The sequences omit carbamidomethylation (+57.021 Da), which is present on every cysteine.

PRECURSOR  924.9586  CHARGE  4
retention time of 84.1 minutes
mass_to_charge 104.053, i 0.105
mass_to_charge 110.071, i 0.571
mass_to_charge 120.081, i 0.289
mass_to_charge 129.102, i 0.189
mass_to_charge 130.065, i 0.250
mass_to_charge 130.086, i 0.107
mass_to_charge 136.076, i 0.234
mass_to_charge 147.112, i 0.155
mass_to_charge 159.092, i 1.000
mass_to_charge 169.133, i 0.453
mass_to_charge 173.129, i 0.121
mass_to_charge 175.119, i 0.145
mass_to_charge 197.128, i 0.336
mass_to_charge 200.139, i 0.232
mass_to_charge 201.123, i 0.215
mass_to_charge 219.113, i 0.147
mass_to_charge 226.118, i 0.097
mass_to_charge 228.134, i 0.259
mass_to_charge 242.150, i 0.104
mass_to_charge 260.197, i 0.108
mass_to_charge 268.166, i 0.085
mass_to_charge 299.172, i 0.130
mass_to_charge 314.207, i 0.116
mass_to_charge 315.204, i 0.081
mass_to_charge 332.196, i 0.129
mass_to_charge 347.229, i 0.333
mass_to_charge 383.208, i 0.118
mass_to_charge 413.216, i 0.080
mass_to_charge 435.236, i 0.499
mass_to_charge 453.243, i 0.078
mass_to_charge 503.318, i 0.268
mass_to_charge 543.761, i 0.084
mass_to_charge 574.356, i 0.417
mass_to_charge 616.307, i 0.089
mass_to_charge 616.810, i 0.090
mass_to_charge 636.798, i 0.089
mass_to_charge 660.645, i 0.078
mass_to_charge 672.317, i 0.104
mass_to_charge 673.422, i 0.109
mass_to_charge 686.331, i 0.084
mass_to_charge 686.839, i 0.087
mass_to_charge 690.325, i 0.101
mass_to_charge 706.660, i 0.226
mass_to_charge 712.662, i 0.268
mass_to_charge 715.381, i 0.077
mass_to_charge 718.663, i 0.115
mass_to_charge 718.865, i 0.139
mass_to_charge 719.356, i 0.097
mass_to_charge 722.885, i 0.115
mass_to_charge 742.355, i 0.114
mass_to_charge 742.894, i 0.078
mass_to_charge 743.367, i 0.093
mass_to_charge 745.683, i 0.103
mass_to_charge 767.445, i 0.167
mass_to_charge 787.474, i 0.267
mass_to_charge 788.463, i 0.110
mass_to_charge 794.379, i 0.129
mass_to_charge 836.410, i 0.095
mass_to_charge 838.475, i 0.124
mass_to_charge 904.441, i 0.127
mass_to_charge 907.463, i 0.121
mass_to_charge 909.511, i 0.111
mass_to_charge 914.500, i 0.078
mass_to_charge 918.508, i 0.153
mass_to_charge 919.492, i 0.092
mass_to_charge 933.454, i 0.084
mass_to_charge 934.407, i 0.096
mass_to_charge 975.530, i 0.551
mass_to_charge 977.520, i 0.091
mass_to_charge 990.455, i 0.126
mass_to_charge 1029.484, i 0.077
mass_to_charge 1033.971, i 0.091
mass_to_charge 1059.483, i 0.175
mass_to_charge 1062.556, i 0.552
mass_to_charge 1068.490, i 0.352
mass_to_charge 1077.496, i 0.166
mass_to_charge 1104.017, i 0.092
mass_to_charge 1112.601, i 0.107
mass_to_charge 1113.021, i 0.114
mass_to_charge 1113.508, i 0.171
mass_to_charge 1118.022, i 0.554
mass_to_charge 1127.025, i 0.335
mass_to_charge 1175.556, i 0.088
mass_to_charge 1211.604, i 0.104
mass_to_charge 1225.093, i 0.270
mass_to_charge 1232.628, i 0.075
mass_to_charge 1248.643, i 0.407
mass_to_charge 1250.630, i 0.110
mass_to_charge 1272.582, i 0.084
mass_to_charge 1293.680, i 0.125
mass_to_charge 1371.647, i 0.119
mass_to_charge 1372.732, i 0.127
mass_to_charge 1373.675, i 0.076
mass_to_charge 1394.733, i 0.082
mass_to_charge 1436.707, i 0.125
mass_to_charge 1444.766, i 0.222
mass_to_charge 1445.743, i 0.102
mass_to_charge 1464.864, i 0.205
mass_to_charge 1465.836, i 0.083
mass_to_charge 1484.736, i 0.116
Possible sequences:
#1 [Formyl]-LGVHPLSCHGWVLGEHGDSSVPVWSGMNVAGVSLK - highly likely
Modified residues: formylation on the N-terminus; Chemical formula: C164H250N46O48S2; Monoisotopic mass: 3695.7977 Da; Mass error: +2.1 ppm; Intensity explained: 62%; Cleavages seen: 24 of 34; From protein: L-lactate dehydrogenase A chain (LDHA, P00338); Position in protein: 178-212; Organism: Homo sapiens; Neutral mass: 3695.805 Da; Residues the ladder does not order: L1-H4, P5-H9, E15-H16, G17-D18, G31-V32
Fragment annotation:
104.053: immonium M
110.071: immonium H
129.102: y1-H2O
130.086: y1-NH3
147.112: y1
159.092: immonium W
169.133: VP-CO internal
173.129: LS-CO internal
197.128: VP internal
201.123: LS internal
228.134: VAG internal
260.197: y2
347.229: y3
383.208: PVW internal
435.236: b4
503.318: y5
543.761: b10++
574.356: y6
616.307: y12-NH3++
616.810: y12-NH3++ isotope
636.798: b11++
660.645: b18+++
673.422: y7
686.331: b12++
718.663: b20+++
719.356: y21+++
722.885: y14++
787.474: y8
904.441: b16++
918.508: y9
975.530: y10
990.455: b18++
1029.484: b9
1033.971: b19++
1062.556: y11
1068.490: b10-H2O
1077.496: b20++
1118.022: b21-H2O++
1127.025: b21++
1175.556: b22++
1225.093: b23++
1248.643: y12
1272.582: b11
1371.647: b12
1444.766: y14
1484.736: b13

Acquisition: Sample species: Homo sapiens. Experimental condition: strain: VCaP; material: prostate cancer cell line. Proteolytic enzyme: trypsin. Acquisition: HCD on Q Exactive Plus.